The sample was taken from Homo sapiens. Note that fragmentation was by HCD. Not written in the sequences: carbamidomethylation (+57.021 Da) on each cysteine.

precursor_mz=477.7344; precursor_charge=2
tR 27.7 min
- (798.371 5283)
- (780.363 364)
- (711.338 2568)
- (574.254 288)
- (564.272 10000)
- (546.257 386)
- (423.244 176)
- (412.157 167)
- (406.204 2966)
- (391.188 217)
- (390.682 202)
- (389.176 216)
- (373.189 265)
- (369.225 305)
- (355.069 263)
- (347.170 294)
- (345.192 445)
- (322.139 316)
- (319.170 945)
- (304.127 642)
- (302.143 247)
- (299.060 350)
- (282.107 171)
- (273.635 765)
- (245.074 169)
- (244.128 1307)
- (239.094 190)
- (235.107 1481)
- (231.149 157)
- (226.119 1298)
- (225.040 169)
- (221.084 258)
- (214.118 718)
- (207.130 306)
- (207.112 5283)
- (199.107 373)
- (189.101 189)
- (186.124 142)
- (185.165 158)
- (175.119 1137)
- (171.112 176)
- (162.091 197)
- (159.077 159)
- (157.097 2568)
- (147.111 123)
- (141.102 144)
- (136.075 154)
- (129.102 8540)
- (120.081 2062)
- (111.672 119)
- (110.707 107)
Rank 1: GVSFSASGSR
Confidence: 0.99
Modified residues: none | Calculated mass: 953.4567 Da | Mass error: -2.5 ppm | Explained intensity: 88% | From protein: Actin-related protein 2/3 complex subunit 1A (ARPC1A, Q92747) | Position in protein: 209-218 | Protein's organism: Homo sapiens | Observed mass: 953.454 Da | Residues the ladder does not order: G1-V2, S5-A6, G8-S9
Matched peaks: 120.081 is immonium F, 129.102 is a2, 157.097 is b2, 159.077 is internal SA, 175.119 is y1, 207.112 is internal SF-28, 226.119 is b3-18, 235.107 is internal SF, 244.128 is b3, 273.635 is y6-18^2, 302.143 is y3-17, 304.127 is internal SFS-18, 319.170 is y3, 322.139 is internal SFS, 347.170 is y7-18^2, 373.189 is b4-18, 389.176 is y4-17, 390.682 is y8-18^2, 406.204 is y4, 546.257 is y6-18, 564.272 is y6, 711.338 is y7, 798.371 is y8